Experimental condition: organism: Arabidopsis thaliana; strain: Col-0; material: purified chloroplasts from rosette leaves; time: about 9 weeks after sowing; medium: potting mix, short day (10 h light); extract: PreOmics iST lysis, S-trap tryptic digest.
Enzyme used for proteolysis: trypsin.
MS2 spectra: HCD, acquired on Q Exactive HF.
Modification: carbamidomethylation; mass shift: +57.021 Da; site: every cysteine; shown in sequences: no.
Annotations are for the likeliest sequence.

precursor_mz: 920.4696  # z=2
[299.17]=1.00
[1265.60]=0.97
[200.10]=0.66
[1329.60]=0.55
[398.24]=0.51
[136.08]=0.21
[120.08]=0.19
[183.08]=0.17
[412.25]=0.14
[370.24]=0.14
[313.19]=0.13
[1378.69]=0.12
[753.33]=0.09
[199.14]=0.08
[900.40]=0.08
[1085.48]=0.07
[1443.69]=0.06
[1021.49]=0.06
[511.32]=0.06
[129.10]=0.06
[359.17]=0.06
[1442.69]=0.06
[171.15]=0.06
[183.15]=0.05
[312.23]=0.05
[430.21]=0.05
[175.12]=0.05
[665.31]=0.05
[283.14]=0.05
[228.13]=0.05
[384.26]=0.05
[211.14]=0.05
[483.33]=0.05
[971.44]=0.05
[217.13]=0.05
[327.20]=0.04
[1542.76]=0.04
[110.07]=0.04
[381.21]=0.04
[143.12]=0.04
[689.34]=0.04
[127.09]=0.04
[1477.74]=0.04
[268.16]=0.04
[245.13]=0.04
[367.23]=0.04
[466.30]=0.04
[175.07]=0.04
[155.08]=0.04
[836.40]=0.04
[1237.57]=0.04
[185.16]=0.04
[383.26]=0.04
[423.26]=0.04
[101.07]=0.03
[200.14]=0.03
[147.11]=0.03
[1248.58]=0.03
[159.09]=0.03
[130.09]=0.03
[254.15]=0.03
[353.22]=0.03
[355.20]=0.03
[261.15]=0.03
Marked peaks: imm(Q) (101.07), imm(F) (120.08), internal-VV-CO (171.15), y1 (175.12), b2-NH3 (183.08), internal-IP-CO (183.15), internal-VV (199.14), b2 (200.10), internal-QV-CO (200.14), internal-IP (211.14), internal-PF-CO (217.13), internal-QV (228.13), internal-PF (245.13), b3 (299.17), internal-VVI (312.23), internal-QVV (327.20), internal-PFN (359.17), a4 (370.24), b4-NH3 (381.21), b4 (398.24), internal-PFNA (430.21), a5 (483.33), b5 (511.32), y12^2 (665.31), y7-CH4SO (689.34), y7 (753.33), y8-CH4SO (836.40), y8 (900.40), y9 (971.44), y10-CH4SO (1021.49), y10 (1085.48), y12-CH4SO (1265.60), y12 (1329.60), y13-CH4SO (1378.69), y13 (1442.69), y13 iso1 (1443.69)
Peptide call: AQVVIPFNAFGTM(ox)AMAR
Assignment confidence: 0.55
Close rivals: AQVVIPFNAFGTMAM(ox)AR (confidence 0.45)
Same sequence; the site is what is uncertain.
Precursor neutral mass: 1838.925 Da